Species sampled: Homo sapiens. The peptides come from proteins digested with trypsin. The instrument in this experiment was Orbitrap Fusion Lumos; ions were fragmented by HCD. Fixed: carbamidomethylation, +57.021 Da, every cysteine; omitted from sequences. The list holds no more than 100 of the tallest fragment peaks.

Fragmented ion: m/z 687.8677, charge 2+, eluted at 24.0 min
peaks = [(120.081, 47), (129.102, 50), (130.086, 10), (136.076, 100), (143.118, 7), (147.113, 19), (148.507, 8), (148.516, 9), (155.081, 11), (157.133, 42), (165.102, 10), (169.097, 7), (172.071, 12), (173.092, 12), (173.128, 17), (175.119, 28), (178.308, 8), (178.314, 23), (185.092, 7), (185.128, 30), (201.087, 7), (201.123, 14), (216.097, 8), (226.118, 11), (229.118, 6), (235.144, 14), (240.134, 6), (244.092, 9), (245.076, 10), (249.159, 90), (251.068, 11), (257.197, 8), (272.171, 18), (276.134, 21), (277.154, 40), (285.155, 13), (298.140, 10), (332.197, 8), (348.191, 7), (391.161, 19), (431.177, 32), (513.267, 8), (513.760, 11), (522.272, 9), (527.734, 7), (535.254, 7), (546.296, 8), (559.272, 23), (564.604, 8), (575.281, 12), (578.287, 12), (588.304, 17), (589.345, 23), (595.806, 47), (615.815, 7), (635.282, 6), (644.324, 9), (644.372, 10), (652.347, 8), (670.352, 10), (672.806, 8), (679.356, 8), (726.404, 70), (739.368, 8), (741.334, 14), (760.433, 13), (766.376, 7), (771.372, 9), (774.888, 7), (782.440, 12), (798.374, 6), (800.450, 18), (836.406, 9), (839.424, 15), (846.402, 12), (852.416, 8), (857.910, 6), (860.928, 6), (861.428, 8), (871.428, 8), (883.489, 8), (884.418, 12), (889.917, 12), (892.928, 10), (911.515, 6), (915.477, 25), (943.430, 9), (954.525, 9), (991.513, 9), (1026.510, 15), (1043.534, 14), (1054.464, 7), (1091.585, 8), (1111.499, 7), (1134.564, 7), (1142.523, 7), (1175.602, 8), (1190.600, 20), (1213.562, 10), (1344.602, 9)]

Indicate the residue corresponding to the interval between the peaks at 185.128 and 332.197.
Gap: 147.069 | Match: phenylalanine (F) | Residue mass: 147.068

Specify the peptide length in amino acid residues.
Residues: 12.

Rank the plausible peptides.
ALFQDIKKPAED, firm

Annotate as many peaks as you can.
y4 431.177
y5 559.272
y7 800.450
y8 915.477
y9 1043.534
y9(2+) 522.272
y10 1190.600
y10(2+) 595.806
y11(2+) 652.347
b2 185.128
b3 332.197
b5 575.281
y2-18 245.076
y7-18 782.440
y9-17 1026.510
y9-18(2+) 513.267
y9-17(2+) 513.760
b6-18 670.352
a2 157.133
p-17(2+) 679.356
internal PAE 298.140
internal FQD 391.161
Imm-F 120.081

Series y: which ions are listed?
y4, y5, y7, y8, y9, y10 and y11.